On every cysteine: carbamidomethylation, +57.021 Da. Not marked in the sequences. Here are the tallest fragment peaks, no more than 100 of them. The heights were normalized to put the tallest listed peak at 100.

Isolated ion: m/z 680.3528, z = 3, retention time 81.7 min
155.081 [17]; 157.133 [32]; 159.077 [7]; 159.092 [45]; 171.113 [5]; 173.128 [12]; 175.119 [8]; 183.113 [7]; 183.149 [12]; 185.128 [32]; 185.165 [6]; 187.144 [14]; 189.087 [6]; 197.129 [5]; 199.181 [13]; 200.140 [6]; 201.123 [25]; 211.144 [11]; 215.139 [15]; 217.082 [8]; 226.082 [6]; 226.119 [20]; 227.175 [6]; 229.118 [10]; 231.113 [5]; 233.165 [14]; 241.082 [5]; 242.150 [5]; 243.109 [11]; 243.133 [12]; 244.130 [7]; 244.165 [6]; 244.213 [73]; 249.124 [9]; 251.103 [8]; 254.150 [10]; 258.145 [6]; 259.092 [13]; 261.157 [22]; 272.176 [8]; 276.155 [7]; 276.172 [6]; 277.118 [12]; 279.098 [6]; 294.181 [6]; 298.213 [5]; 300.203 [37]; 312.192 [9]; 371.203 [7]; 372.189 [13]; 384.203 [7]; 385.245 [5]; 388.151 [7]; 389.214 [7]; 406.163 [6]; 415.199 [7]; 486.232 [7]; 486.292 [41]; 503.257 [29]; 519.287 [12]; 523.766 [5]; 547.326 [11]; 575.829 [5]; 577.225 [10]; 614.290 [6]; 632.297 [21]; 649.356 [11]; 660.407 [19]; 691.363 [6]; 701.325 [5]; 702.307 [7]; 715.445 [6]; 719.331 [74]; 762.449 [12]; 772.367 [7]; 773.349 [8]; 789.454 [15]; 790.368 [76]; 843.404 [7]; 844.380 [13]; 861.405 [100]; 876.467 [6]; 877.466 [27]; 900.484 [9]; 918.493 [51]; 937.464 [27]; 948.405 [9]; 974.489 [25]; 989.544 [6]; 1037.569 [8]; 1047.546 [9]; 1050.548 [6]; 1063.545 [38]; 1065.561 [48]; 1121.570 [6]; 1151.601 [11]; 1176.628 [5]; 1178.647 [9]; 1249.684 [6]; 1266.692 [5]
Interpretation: FKGTLLEEFLAASENQNK
Confidence: 99%
Competing matches: none found
PTMs: none | Calculated monoisotopic mass: 2038.0371 Da | Precursor mass error: -0.3 ppm | Cleavages seen: 13 of 17 | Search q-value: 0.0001 | Protein match: SPRY domain-containing protein (EHI_025470, C4M334) | Position in protein: 174-191 | Taxon: Entamoeba histolytica | Order not shown by the fragments: F1-K2, G3-L5, N17-K18
Matched peaks: 159.077 = int GT; 187.144 = int TL-28; 189.087 = int SE-28; 197.129 = int TL-18; 199.181 = int LL-28; 215.139 = int TL; 217.082 = int SE; 227.175 = int LL; 241.082 = int EE-18; 243.109 = int NQ; 243.133 = int LE; 244.130 = y2-17; 249.124 = int EF-28; 259.092 = int EE; 261.157 = y2; 276.172 = b2; 277.118 = int EF; 371.203 = y3-18; 372.189 = y3-17; 385.245 = int GTLL; 388.151 = int EEF-18; 389.214 = y3; 406.163 = int EEF; 486.232 = y4-17; 503.257 = y4; 547.326 = b5; 614.290 = y5-18; 632.297 = y5; 660.407 = b6; 701.325 = y6-18; 702.307 = y6-17; 719.331 = y6; 772.367 = y7-18; 773.349 = y7-17; 789.454 = b7; 790.368 = y7; 843.404 = y8-18; 844.380 = y8-17; 861.405 = y8; 900.484 = b8-18; 918.493 = b8; 974.489 = y9; 1037.569 = a9; 1047.546 = b9-18; 1065.561 = b9; 1121.570 = y10; 1178.647 = b10; 1249.684 = b11
Likely interfering peptide: ALIWDLYPIEK (2+), giving 185.128 = b2; 276.155 = y2; 298.213 = b3; 486.292 = y4; 649.356 = y5; 877.466 = y7; 1063.545 = y8; 1176.628 = y9

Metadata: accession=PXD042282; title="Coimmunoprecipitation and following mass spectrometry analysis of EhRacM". Species of origin: Entamoeba histolytica HM-1:IMSS. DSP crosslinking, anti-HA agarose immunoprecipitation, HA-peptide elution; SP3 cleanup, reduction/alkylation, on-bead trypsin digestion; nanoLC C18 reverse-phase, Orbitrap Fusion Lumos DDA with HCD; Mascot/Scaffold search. Sample conditions: strain: HM-1:IMSS; material: trophozoites; genotype: empty vector (pEhEx-HA mock); treatment: DSP crosslinking; medium: BIS medium; extract: anti-HA co-immunoprecipitation eluate. Peptides were generated by digestion with trypsin. Instrument = Orbitrap Fusion Lumos.